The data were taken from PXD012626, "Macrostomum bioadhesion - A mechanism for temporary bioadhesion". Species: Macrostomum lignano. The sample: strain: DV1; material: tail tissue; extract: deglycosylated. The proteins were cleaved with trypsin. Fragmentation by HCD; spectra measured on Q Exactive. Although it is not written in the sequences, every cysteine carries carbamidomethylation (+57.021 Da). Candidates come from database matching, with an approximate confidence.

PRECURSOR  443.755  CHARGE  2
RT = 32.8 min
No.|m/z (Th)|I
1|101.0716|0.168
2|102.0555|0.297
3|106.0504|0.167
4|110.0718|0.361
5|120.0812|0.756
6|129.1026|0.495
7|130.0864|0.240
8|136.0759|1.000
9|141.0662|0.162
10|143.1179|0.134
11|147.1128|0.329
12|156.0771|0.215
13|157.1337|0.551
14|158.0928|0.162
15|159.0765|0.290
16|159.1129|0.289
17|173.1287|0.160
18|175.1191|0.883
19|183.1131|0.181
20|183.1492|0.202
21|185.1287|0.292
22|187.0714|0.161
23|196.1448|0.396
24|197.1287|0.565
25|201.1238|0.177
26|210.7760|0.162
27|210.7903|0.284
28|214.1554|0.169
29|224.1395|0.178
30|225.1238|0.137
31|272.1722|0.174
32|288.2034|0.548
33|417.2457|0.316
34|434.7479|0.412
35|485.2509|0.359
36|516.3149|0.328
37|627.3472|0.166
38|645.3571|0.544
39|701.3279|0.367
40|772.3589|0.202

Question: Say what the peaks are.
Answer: y1 (175.1191) | y2 (288.2034) | y3 (417.2457) | y4 (516.3149) | y5 (645.3571) | y1-NH3 (158.0928) | y5-H2O (627.3472) | b2-H2O (224.1395) | b2-NH3 (225.1238) | a1 (101.0716) | a2 (214.1554) | parent-H2O++ (434.7479) | immonium E (102.0555)

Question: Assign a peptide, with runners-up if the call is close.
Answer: QLEVEIR
ID confidence: 99%

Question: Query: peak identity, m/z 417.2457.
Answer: The peak at m/z 417.2457 belongs to y3, i.e. the last 3 residues (EIR), charge 1+.

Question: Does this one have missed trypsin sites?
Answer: It has none.

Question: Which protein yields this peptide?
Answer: Paramyosin (A0A1I8H9N2), residues 1863 to 1869; the same sequence is also encoded elsewhere (other genes: 7).